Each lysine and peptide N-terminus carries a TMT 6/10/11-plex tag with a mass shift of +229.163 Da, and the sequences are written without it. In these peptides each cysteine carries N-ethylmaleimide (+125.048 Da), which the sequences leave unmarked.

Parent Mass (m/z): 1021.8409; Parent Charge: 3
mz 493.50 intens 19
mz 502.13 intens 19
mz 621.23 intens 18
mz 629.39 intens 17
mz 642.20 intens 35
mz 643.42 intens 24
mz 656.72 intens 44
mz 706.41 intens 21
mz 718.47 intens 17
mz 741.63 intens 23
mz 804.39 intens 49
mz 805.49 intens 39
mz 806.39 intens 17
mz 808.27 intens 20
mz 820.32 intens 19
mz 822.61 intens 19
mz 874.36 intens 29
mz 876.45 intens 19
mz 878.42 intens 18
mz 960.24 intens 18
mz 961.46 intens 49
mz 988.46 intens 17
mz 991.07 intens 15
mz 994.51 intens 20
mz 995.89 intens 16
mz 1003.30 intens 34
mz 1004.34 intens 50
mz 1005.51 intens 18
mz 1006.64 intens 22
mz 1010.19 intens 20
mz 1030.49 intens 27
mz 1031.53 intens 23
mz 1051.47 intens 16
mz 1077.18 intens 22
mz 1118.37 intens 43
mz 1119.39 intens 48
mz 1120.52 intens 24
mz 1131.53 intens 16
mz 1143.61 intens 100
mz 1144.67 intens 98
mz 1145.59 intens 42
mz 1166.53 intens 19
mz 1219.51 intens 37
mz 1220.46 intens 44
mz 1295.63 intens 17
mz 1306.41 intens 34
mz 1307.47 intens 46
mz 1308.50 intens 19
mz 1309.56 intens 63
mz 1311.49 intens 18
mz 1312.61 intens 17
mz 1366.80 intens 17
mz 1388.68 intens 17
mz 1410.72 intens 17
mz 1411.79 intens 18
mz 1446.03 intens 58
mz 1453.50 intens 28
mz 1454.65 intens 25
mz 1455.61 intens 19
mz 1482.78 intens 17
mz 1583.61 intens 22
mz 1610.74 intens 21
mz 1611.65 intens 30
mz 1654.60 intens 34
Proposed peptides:
#1 LN(deam)FLSPELPAVAEFSTNETMGHSADR (confidence 0.85)
Matched intensity: 14%; Cleavages seen: 9 of 25
Fragment ions: 502.13 is y9++, 642.20 is y6, 718.47 is b4, 874.36 is y8, 876.45 is y16++, 960.24 is y18++, 1003.30 is y9, 1295.63 is b10-NH3, 1411.79 is b11, 1482.78 is b12, 1611.65 is b13

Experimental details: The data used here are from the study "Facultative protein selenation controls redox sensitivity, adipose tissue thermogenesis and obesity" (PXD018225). This one is from Mus musculus. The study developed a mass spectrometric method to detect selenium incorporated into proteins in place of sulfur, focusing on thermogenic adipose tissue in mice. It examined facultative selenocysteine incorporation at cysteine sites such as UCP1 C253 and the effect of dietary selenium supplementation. The peptides come from proteins digested with trypsin. The measurements used LTQ Orbitrap Velos as the mass spectrometer and CID for fragmentation. Fragment masses are of low resolution, good to about 0.5 m/z.